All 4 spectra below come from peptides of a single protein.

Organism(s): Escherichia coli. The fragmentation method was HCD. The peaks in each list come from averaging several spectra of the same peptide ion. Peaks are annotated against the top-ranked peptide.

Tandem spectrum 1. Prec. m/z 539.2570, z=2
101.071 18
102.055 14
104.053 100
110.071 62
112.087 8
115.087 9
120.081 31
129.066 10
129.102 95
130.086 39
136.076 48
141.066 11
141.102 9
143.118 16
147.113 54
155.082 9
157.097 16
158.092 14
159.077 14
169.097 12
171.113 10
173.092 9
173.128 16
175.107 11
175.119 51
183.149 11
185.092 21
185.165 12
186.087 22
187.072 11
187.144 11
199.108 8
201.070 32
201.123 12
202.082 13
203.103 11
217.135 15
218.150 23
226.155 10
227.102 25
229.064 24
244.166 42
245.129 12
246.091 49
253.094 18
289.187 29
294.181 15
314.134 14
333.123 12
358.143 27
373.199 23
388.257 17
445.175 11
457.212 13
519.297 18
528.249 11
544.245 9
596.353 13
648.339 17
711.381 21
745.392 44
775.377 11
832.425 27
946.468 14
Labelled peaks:
m/z 147.113: y1
m/z 218.150: y2
m/z 289.187: y3
m/z 388.257: y4
m/z 519.297: y5
m/z 648.339: y6
m/z 745.392: y7
m/z 373.199: y7^2+
m/z 832.425: y8
m/z 946.468: y9
m/z 246.091: b2
m/z 333.123: b3
m/z 129.102: y1-H2O
m/z 130.086: y1-NH3
m/z 201.123: y2-NH3
m/z 229.064: b2-NH3
m/z 314.134: int. SPE
m/z 358.143: int. PEM
m/z 445.175: int. SPEM
m/z 457.212: int. PEMV
m/z 528.249: int. PEMVA
m/z 102.055: Imm-E
m/z 104.053: Imm-M
Sequences that fit:
1. MNSPEMVAAK (0.99)

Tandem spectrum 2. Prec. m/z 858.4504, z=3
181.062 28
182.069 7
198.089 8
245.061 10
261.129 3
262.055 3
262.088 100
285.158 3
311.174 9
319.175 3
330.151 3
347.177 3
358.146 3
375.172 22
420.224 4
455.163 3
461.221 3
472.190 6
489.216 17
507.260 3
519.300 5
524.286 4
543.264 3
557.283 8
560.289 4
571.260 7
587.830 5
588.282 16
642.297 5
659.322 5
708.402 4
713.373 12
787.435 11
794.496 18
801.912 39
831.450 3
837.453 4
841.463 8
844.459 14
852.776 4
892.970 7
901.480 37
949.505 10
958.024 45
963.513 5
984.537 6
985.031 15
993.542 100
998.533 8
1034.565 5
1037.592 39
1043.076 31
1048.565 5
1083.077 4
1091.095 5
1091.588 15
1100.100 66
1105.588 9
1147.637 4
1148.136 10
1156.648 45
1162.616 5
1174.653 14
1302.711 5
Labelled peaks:
m/z 319.175: y3
m/z 420.224: y4
m/z 557.283: y5
m/z 713.373: y7
m/z 841.463: y8
m/z 1037.592: y10
m/z 519.300: y10^2+
m/z 1174.653: y11
m/z 587.830: y11^2+
m/z 1302.711: y12
m/z 708.402: y13^2+
m/z 787.435: y15^2+
m/z 844.459: y16^2+
m/z 901.480: y17^2+
m/z 958.024: y18^2+
m/z 993.542: y19^2+
m/z 1043.076: y20^2+
m/z 1100.100: y21^2+
m/z 1156.648: y22^2+
m/z 262.088: b2
m/z 375.172: b3
m/z 489.216: b4
m/z 588.282: b5
m/z 659.322: b6
m/z 892.970: y17-NH3^2+
m/z 949.505: y18-NH3^2+
m/z 984.537: y19-H2O^2+
m/z 985.031: y19-NH3^2+
m/z 1034.565: y20-NH3^2+
m/z 1091.095: y21-H2O^2+
m/z 1091.588: y21-NH3^2+
m/z 1148.136: y22-NH3^2+
m/z 198.089: b2-CH4SO
m/z 245.061: b2-NH3
m/z 311.174: b3-CH4SO
m/z 358.146: b3-NH3
m/z 472.190: b4-NH3
m/z 524.286: b5-CH4SO
m/z 571.260: b5-NH3
m/z 642.297: b6-NH3
m/z 347.177: a3
m/z 461.221: a4
m/z 560.289: a5
m/z 852.776: precursor-NH3^3+
m/z 261.129: int. M[Oxidation]I
m/z 285.158: int. NVA
Sequences that fit:
1. NM[Oxidation]INVALNNGTLQHPVKGVHTGSR (0.99)

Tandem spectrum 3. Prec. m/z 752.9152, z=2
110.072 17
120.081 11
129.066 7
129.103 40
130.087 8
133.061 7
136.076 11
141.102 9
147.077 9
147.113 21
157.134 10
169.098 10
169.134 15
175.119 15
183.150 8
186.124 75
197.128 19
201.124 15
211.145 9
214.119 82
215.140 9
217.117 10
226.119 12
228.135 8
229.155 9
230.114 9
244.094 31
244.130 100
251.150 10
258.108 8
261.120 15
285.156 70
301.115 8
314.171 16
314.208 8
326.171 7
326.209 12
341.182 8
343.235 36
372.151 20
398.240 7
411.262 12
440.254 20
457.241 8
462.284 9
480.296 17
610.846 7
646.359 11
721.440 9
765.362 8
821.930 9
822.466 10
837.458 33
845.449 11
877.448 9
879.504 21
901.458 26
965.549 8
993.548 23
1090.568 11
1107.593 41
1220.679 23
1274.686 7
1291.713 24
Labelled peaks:
m/z 147.113: y1
m/z 343.235: y3
m/z 480.296: y4
m/z 721.440: y6
m/z 879.504: y8
m/z 440.254: y8^2+
m/z 993.548: y9
m/z 1107.593: y10
m/z 1220.679: y11
m/z 610.846: y11^2+
m/z 1291.713: y12
m/z 646.359: y12^2+
m/z 214.119: b2
m/z 285.156: b3
m/z 398.240: b4
m/z 129.103: y1-H2O
m/z 130.087: y1-NH3
m/z 229.155: y2-NH3
m/z 326.209: y3-NH3
m/z 462.284: y4-H2O
m/z 1090.568: y10-NH3
m/z 1274.686: y12-NH3
m/z 186.124: a2
m/z 169.134: int. PV-CO
m/z 197.128: int. PV
m/z 215.140: int. TL
m/z 228.135: int. LN
m/z 110.072: Imm-H
Sequences that fit:
1. NVALNNGTLQHPVK (0.99)

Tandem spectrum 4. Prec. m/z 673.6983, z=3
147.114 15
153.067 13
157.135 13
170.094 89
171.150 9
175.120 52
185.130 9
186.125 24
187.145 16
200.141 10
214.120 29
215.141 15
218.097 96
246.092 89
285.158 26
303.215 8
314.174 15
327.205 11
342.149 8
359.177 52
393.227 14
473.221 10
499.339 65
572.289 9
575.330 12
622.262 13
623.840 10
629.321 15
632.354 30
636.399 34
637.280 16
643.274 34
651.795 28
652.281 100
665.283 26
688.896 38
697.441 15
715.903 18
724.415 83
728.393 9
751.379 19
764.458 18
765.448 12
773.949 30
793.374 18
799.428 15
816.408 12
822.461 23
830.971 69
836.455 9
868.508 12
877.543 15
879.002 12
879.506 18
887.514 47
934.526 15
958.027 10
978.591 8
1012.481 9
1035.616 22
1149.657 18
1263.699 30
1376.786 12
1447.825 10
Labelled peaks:
m/z 499.339: y5
m/z 636.399: y6
m/z 764.458: y7
m/z 877.543: y8
m/z 978.591: y9
m/z 1035.616: y10
m/z 1149.657: y11
m/z 575.330: y11^2+
m/z 1263.699: y12
m/z 632.354: y12^2+
m/z 1376.786: y13
m/z 688.896: y13^2+
m/z 1447.825: y14
m/z 724.415: y14^2+
m/z 773.949: y15^2+
m/z 830.971: y16^2+
m/z 887.514: y17^2+
m/z 246.092: b2
m/z 359.177: b3
m/z 473.221: b4
m/z 572.289: b5
m/z 623.840: y12-NH3^2+
m/z 715.903: y14-NH3^2+
m/z 822.461: y16-NH3^2+
m/z 879.002: y17-NH3^2+
m/z 342.149: b3-NH3
m/z 218.097: a2
m/z 157.135: int. AL-CO
m/z 185.130: int. AL
m/z 186.125: int. KG
m/z 187.145: int. TL-CO
m/z 214.120: int. NV
m/z 215.141: int. TL
m/z 285.158: int. NVA
m/z 327.205: int. INV
m/z 879.506: y17-NH3^2+ iso1
Sequences that fit:
1. NMINVALNNGTLQHPVKGV (0.99)

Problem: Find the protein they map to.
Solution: Small ribosomal subunit protein uS5 (rpsE, P0A7W1).

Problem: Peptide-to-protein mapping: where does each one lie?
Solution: NMINVALNNGTLQHPVKGV (70-88), NMINVALNNGTLQHPVKGVHTGSR (70-93), NVALNNGTLQHPVK (73-86), MNSPEMVAAK (147-156).

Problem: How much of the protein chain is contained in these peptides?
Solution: Residue count: 34 covered of 167 total (20%).